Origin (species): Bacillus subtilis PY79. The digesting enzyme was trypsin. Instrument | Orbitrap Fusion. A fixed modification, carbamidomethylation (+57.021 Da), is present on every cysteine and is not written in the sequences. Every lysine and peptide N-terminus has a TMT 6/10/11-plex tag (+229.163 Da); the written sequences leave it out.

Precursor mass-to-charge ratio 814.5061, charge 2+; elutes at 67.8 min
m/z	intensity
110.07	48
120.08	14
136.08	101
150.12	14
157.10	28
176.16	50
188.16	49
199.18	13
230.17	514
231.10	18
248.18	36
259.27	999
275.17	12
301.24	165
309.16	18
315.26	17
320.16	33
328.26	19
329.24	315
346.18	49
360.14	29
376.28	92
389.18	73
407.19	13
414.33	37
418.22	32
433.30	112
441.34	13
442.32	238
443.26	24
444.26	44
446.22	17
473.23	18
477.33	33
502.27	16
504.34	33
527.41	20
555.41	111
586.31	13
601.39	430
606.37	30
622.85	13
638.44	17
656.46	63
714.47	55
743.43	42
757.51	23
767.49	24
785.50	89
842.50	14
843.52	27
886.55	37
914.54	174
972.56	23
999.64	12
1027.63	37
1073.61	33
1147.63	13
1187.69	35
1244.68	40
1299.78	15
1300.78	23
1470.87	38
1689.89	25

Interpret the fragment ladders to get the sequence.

The neutral mass is 1626.998 Da for the 2+ precursor at m/z 814.5061.

Take water plus a proton (19.018) as the start and read the y series from the C-terminus:
y1 376.28: +357.26 = K(+229.16)
y2 433.30: +57.02 = G
y3 504.34: +71.04 = A
y4 601.39: +97.05 = P
y5 714.47: +113.08 = L/I
y6 843.52: +129.05 = E
y7 972.56: +129.04 = E
y8 1073.61: +101.05 = T
y10 1299.78: +226.17 = possibly L/I + L/I
MH+ exceeds the last y ion by 328.22, corresponding to V with the terminal +229.16

b ladder, starting at 1.007 for a proton, read from the N-terminus:
b1 329.24: +328.23 = V with the terminal +229.16
b2 442.32: +113.08 = L/I
b3 555.41: +113.09 = L/I
b4 656.46: +101.05 = T
b5 785.50: +129.04 = E
b6 914.54: +129.04 = E
b7 1027.63: +113.09 = L/I

The spectrum is assigned to VILTEELPAGK, calculated mass 1626.996 Da. The mass differences alone cannot distinguish L from I.

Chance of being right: 0.99
Matched peaks: {"whole tag": 230.17, "internal TE": 231.10, "a1": 301.24, "b1": 329.24, "internal TEE": 360.14, "y1": 376.28, "a2": 414.33, "y2": 433.30, "b2": 442.32, "internal LTEE": 473.23, "y3": 504.34, "a3": 527.41, "b3": 555.41, "y4": 601.39, "b4-H2O": 638.44, "b4": 656.46, "y5": 714.47, "a5": 757.51, "b5-H2O": 767.49, "b5": 785.50, "y6": 843.52, "a6": 886.55, "b6": 914.54, "y7": 972.56, "b7": 1027.63, "y8": 1073.61, "y10": 1299.78, "y10+i": 1300.78}